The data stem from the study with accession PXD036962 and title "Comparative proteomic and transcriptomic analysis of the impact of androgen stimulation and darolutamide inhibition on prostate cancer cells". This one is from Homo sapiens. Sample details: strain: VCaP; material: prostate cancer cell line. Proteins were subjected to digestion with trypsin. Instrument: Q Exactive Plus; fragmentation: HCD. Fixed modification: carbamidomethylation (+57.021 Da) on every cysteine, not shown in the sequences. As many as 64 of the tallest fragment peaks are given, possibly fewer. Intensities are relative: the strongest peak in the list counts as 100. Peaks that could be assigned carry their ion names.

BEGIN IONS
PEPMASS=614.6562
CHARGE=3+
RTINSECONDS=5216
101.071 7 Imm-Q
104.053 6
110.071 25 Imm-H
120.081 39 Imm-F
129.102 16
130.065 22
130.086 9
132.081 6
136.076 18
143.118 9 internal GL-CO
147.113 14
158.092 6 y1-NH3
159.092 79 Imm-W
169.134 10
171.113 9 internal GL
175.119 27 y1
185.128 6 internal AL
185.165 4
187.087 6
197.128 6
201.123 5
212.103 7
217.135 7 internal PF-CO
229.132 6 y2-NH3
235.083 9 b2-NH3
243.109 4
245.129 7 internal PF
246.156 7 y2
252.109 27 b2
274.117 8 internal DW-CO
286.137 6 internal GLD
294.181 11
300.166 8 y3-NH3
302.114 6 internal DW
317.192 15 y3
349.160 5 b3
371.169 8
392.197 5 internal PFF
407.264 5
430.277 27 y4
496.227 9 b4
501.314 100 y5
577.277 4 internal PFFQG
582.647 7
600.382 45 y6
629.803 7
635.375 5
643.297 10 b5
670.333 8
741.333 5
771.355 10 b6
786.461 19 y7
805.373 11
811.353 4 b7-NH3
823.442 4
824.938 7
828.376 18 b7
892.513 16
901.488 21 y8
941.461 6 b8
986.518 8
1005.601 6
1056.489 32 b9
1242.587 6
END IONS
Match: NHPFFQGLDWVALAAR 99%
PTMs: none
Chemical formula: C87H124N24O21
Precursor error: +5.1 ppm
Explained intensity: 72%
Cleavages seen: 14 of 15
Protein: Ribosomal protein S6 kinase alpha-4 (RPS6KA4, O75676)
Protein's organism: Homo sapiens
Precursor neutral mass: 1840.947 Da
Order not shown by the fragments: N1-H2